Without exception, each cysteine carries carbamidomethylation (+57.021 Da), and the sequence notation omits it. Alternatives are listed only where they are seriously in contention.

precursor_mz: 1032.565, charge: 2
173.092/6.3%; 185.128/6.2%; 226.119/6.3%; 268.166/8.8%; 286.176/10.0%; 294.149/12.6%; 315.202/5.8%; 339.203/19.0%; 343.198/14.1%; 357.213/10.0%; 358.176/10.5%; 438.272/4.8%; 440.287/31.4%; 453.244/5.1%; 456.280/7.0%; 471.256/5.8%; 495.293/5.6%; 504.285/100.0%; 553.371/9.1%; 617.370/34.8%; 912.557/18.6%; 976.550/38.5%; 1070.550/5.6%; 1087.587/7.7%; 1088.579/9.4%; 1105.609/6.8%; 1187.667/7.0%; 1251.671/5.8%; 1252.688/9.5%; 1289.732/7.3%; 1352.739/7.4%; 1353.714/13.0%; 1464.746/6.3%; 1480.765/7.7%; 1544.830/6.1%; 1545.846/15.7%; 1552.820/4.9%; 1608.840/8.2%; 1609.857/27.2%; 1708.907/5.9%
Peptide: IATAVGAQTFQPYVLPLM[+15.9949]K
Reliability: 99%
Elemental formula: C96H154N22O26S
Cleavages seen: 11 of 18
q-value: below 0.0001
Matched peaks:
173.092/6.3% <internal AT>; 185.128/6.2% <b2>; 226.119/6.3% <internal QP>; 268.166/8.8% <b3-H2O>; 286.176/10.0% <b3>; 294.149/12.6% <y2>; 315.202/5.8% <none>; 339.203/19.0% <b4-H2O>; 343.198/14.1% <internal ATAV>; 357.213/10.0% <b4>; 358.176/10.5% <internal PLM[+15.9949]>; 438.272/4.8% <b5-H2O>; 440.287/31.4% <y4-CH4SO>; 453.244/5.1% <none>; 456.280/7.0% <b5>; 471.256/5.8% <none>; 495.293/5.6% <b6-H2O>; 504.285/100.0% <y4>; 553.371/9.1% <y5-CH4SO>; 617.370/34.8% <y5>; 912.557/18.6% <y8-CH4SO>; 976.550/38.5% <y8>; 1070.550/5.6% <b11-H2O>; 1087.587/7.7% <y9-NH3>; 1088.579/9.4% <b11>; 1105.609/6.8% <none>; 1187.667/7.0% <none>; 1251.671/5.8% <y10>; 1252.688/9.5% <none>; 1289.732/7.3% <none>; 1352.739/7.4% <y11>; 1353.714/13.0% <none>; 1464.746/6.3% <none>; 1480.765/7.7% <y12>; 1544.830/6.1% <none>; 1545.846/15.7% <none>; 1552.820/4.9% <none>; 1608.840/8.2% <y14>; 1609.857/27.2% <none>; 1708.907/5.9% <none>

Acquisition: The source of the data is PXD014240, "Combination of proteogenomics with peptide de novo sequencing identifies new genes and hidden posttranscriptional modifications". Source organism: Sordaria macrospora. Sample conditions: strain: R19027 (wild type); genotype: wild type; genome: PRJNA391581; material: mycelium; time: 7 days; medium: BMM liquid medium; method: trypsin digestion, pH 8. The proteins had been digested by trypsin.